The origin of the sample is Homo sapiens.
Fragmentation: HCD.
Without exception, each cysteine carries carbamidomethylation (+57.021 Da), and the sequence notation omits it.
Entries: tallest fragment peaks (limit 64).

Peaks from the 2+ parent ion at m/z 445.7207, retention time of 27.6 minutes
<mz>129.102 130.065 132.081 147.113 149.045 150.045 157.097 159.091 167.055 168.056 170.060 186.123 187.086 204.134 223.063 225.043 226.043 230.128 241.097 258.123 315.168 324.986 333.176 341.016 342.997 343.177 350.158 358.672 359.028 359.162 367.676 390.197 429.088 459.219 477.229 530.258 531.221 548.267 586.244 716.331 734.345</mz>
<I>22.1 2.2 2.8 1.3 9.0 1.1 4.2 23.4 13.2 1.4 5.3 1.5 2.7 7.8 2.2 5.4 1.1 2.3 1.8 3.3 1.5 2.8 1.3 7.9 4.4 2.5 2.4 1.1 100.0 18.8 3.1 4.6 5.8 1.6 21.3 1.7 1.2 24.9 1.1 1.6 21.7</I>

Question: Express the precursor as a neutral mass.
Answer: The neutral mass is 889.427 Da, from (m/z − 1.00728) × 2.

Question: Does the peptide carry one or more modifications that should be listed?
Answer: No, none.

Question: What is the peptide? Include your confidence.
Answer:
1. GVWASGEGK (confidence 99%)

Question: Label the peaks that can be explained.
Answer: {"a_2": 129.10, "y_1": 147.11, "b_2": 157.10, "imm. W": 159.09, "y_2-H2O": 186.12, "y_2": 204.13, "WA-CO internal": 230.13, "WA internal": 258.12, "y_3-H2O": 315.17, "y_3": 333.18, "b_3": 343.18, "y_7-H2O²⁺": 358.67, "y_7-NH3²⁺": 359.16, "y_7²⁺": 367.68, "y_4": 390.20, "y_5-H2O": 459.22, "y_5": 477.23, "y_6-H2O": 530.26, "y_6": 548.27, "y_7-H2O": 716.33, "y_7": 734.35}

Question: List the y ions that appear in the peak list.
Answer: y1, y2, y3, y4, y5, y6 and y7.

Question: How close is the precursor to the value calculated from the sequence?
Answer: The theoretical m/z is 445.7220, which gives an error of -2.8 ppm.